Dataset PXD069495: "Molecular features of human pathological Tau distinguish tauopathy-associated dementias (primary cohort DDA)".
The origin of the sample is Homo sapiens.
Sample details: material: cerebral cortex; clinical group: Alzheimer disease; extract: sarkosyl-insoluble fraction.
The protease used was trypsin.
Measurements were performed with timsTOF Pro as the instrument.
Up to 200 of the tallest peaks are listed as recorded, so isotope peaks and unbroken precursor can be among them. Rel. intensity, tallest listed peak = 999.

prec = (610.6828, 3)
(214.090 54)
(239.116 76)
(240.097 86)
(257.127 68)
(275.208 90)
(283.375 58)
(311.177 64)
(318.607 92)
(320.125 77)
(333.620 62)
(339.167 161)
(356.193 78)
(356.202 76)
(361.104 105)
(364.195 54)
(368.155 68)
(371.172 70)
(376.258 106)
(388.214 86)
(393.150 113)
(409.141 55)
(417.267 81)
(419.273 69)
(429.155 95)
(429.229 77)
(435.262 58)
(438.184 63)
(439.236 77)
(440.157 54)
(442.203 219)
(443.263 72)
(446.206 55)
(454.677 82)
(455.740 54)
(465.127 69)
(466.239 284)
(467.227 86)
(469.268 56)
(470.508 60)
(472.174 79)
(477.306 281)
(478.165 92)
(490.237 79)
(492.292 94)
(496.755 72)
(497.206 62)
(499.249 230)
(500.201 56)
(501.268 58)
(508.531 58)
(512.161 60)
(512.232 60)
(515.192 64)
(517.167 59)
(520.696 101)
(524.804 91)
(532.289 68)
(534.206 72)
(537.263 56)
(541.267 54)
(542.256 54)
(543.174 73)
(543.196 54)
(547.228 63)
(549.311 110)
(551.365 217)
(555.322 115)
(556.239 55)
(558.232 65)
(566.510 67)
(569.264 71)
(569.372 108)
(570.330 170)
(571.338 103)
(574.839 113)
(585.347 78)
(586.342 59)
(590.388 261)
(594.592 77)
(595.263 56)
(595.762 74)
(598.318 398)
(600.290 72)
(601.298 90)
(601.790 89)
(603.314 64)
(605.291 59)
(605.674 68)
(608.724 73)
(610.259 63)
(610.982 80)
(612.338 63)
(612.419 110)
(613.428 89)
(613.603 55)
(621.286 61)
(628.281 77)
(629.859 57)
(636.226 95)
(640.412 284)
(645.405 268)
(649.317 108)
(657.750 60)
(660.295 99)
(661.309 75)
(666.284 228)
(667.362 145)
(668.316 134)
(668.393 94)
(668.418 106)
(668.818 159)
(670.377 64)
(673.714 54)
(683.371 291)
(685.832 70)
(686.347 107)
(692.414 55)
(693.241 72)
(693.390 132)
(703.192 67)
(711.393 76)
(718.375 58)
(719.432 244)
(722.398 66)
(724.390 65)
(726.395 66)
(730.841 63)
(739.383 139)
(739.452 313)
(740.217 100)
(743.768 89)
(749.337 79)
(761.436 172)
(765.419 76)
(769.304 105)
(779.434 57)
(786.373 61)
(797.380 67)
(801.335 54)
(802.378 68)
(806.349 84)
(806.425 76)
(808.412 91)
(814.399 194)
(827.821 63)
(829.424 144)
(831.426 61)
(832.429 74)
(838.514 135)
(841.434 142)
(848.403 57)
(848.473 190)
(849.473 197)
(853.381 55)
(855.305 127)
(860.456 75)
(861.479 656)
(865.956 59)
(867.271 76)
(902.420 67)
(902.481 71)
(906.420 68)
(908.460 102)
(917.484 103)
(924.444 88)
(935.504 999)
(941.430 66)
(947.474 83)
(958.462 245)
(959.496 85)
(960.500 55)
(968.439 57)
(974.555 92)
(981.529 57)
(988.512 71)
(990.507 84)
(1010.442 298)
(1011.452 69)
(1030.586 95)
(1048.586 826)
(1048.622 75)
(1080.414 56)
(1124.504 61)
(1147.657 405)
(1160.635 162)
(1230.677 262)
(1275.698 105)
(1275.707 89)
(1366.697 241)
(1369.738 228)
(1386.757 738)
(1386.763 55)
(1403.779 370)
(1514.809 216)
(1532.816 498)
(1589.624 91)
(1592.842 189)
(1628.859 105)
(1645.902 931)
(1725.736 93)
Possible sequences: {"AILEQQVLSEELTTKK": "very high"}
PTMs: none
Formula: C80H140N20O28
Mass error: +6.5 ppm
Intensity explained: 32%
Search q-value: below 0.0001
Protein match: Microtubule-actin cross-linking factor 1, isoforms 1/2/3/4/5 (MACF1, Q9UPN3)
Location: 1463-1478
Organism: Homo sapiens
Identified fragments: y2 at 275.21, y3 at 376.26, y4 at 477.31, y5 at 590.39, y6 at 719.43, y7 at 848.47, y8 at 935.50, y9 at 1048.59, y9++ at 524.80, y10 at 1147.66, y11 at 1275.71, y12 at 1403.78, y13 at 1532.82, y14 at 1645.90, b5 at 555.32, b6 at 683.37, y8-H2O at 917.48, y9-H2O at 1030.59, y11-NH3++ at 629.86, y12-NH3 at 1386.76, y12-H2O++ at 693.39, y13-H2O at 1514.81, y14-NH3 at 1628.86, b7-NH3 at 765.42, int(QQV) at 356.19, int(LEQQ) at 499.25, y7 iso1 at 849.47